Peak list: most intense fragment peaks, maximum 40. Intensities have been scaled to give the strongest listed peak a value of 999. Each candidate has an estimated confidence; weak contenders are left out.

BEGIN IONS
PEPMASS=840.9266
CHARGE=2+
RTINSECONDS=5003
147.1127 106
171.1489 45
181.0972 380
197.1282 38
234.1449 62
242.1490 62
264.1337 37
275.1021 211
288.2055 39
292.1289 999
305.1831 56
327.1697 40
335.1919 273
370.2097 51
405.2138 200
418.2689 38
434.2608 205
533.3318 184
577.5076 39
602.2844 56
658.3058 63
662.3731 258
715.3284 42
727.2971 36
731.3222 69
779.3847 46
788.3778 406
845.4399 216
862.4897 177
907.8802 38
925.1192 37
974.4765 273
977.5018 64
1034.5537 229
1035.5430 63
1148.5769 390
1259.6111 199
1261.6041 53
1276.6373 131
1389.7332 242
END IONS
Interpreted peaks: 147.1127 is y1 +K; 234.1449 is y2 +S; 335.1919 is y3 +T; 434.2608 is y4 +V; 533.3318 is y5 +V; 662.3731 is y6 +E; 862.4897 is y8 +TV; 1148.5769 is y11 +NGD; 1276.6373 is y12 +Q; 1389.7332 is y13 +L; 292.1289 is b2 +YQ; 405.2138 is b3 +L; 1259.6111 is y12-NH3; 275.1021 is b2-NH3; 264.1337 is a2; 242.1490 is int QL; 370.2097 is int QLQ
Peptide candidates:
1. YQLQNGDTVEVVTSK - 99%
Modified residues: none
Chemical formula: C72H117N19O27
Calculated monoisotopic mass: 1679.8366 Da
Bonds covered: 10 of 14
Source protein: GTP pyrophosphokinase (B9G79_11015, A0A1Z3N9D2)
Species: Bdellovibrio bacteriovorus

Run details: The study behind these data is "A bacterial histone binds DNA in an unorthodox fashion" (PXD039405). Recorded for this sample: organism: Bdellovibrio bacteriovorus; material: cells; extract: whole cell extract; method: Q Exactive, HCD, 120 min gradient. The peptides come from proteins digested with trypsin. MS/MS fragmentation: HCD.